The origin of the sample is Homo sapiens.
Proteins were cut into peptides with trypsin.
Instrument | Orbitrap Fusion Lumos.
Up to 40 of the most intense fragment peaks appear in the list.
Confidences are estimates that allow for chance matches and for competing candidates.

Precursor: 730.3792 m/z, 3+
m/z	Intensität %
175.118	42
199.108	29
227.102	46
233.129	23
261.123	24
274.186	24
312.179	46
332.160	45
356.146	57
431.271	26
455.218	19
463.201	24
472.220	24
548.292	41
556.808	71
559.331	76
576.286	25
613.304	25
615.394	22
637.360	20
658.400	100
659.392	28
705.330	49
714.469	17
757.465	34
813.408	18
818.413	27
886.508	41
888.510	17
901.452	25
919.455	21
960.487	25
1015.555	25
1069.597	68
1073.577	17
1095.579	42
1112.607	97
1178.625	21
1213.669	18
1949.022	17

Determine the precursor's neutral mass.
The neutral mass is 2188.116 Da, from (m/z − 1.00728) × 3.

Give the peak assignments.
175.118	y1
199.108	int. TP
227.102	int. PE
233.129	int. PY-CO
261.123	int. PY
274.186	y2
332.160	int. APY
356.146	int. PEE
431.271	y3
463.201	int. PYAM
472.220	b5-H2O
548.292	y9-NH3²⁺
556.808	y9²⁺
559.331	y4
576.286	int. PYAML
658.400	y5
705.330	int. PYAMLE
757.465	y6
886.508	y7
1015.555	y8
1095.579	y9-NH3
1112.607	y9
1213.669	y10

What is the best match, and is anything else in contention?
SAPYAMLELTPEEVVQR(cit)VR, 90%

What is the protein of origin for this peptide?
Retinal guanylyl cyclase 1 (GUCY2D, Q02846), residues 743 to 761.

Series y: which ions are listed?
y1, y2, y3, y4, y5, y6, y7, y8, y9 and y10.